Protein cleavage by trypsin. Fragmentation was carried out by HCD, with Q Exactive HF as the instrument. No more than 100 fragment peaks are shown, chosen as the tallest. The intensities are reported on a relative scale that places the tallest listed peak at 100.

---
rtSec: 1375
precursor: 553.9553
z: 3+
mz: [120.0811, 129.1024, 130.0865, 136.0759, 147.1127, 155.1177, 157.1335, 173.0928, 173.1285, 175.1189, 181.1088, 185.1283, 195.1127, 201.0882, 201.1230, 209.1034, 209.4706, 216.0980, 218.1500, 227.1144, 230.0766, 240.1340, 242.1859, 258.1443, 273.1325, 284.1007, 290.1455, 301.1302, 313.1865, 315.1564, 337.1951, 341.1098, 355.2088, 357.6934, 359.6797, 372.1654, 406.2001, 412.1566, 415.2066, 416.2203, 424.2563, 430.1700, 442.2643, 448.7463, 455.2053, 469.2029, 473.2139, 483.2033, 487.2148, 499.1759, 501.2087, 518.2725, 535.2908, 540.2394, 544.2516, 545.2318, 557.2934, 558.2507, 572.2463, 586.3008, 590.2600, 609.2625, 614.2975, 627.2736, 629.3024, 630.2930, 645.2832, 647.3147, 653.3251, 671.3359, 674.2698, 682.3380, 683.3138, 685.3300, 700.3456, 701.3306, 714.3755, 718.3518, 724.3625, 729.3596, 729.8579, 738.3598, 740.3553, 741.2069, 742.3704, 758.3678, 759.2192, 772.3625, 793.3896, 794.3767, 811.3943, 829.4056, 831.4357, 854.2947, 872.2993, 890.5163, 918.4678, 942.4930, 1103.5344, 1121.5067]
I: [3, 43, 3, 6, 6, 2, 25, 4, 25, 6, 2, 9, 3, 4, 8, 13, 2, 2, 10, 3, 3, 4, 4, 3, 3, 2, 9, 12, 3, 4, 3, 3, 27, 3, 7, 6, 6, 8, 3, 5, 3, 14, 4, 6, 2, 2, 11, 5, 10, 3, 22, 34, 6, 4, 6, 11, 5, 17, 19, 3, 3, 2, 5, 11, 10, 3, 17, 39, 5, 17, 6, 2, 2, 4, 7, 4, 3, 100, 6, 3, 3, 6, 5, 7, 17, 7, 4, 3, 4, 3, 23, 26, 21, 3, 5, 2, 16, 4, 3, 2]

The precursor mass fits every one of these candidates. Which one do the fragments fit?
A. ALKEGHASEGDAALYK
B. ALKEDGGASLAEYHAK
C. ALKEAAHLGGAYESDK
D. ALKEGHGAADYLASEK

B - ALKEDGGASLAEYHAK. In terms of matched b and y ions, the counts are 4 for A, 20 for B, 4 for C and 4 for D.

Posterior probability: 0.90
Annotation: {"y1-H2O": 129.1024, "y1-NH3": 130.0865, "immonium Y": 136.0759, "y1": 147.1127, "a2": 157.1335, "internal-AE-CO": 173.0928, "internal-HA-CO": 181.1088, "b2": 185.1283, "internal-AE": 201.0882, "y2-NH3": 201.1230, "internal-HA": 209.1034, "internal-GAS": 216.0980, "y2": 218.1500, "internal-DGG": 230.0766, "internal-KE-H2O": 240.1340, "internal-LK": 242.1859, "internal-KE": 258.1443, "internal-YH-CO": 273.1325, "internal-YH": 301.1302, "y5-H2O²⁺": 315.1564, "y3": 355.2088, "y6²⁺": 359.6797, "internal-YHA": 372.1654, "b9-H2O²⁺": 406.2001, "b9²⁺": 415.2066, "y7²⁺": 416.2203, "b4-H2O": 424.2563, "internal-EYH": 430.1700, "b4": 442.2643, "internal-AEYH": 501.2087, "y4": 518.2725, "b5": 557.2934, "y5-H2O": 629.3024, "y5-NH3": 630.2930, "y5": 647.3147, "b13²⁺": 653.3251, "b7": 671.3359, "y6-H2O": 700.3456, "y6-NH3": 701.3306, "a8": 714.3755, "y6": 718.3518, "b8-H2O": 724.3625, "y14-H2O²⁺": 729.3596, "y14-H2O²⁺ M+1": 729.8579, "y14²⁺": 738.3598, "b8": 742.3704, "b9-H2O": 811.3943, "b9": 829.4056, "y7": 831.4357, "y8": 918.4678, "b10": 942.4930}